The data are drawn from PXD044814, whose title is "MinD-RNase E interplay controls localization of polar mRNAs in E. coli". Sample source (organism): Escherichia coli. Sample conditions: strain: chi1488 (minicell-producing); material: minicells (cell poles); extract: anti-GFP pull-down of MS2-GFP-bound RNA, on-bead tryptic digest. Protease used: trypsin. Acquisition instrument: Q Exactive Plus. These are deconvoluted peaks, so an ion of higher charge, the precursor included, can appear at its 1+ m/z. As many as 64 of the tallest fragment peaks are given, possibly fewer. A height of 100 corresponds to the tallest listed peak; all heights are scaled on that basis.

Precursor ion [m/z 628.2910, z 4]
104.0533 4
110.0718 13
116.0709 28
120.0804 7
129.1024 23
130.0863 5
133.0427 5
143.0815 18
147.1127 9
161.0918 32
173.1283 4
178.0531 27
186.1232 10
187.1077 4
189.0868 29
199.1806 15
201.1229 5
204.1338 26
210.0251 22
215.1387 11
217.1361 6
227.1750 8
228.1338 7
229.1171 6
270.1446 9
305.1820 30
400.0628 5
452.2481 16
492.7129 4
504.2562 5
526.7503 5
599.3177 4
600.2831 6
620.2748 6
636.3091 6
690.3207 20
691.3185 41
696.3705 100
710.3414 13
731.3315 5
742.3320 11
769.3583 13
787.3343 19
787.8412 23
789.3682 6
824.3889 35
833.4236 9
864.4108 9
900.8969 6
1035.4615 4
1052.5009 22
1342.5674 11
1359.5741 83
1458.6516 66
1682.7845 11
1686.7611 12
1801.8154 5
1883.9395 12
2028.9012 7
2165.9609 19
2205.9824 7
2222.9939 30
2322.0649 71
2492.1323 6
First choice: STVGHDLNLDVC[Carbamidomethyl]SKC[Trioxidation]HPFFTGK
Assignment confidence: 90%
Theoretical neutral mass: 2509.1366 Da
Backbone bonds with an ion: 18 of 21
Measured neutral mass: 2509.135 Da
Order taken from the database: S1-T2, D6-L7, S13-K14
Fragment matches:
110.0718 H immonium
120.0804 F immonium
129.1024 y1-H2O
130.0863 y1-NH3
133.0427 C(cam) immonium
147.1127 y1
161.0918 a2
173.1283 int(TV-CO)
186.1232 y2-H2O
187.1077 y2-NH3
189.0868 b2
201.1229 int(TV)
204.1338 y2
228.1338 int(LN)
229.1171 int(DL)
270.1446 b3-H2O
305.1820 y3
452.2481 y4
492.7129 y8++
526.7503 b10++
599.3177 y5
600.2831 y10++
691.3185 b13-NH3++
696.3705 y6
710.3414 b7
787.3343 y13++
787.8412 y13++ isotope
824.3889 b8
833.4236 y7
900.8969 y15++
1035.4615 b10-NH3
1052.5009 b10
1342.5674 y11-NH3
1359.5741 y11
1458.6516 y12
1686.7611 y14
2028.9012 y17
2165.9609 y18
2205.9824 b19
2222.9939 y19
2322.0649 y20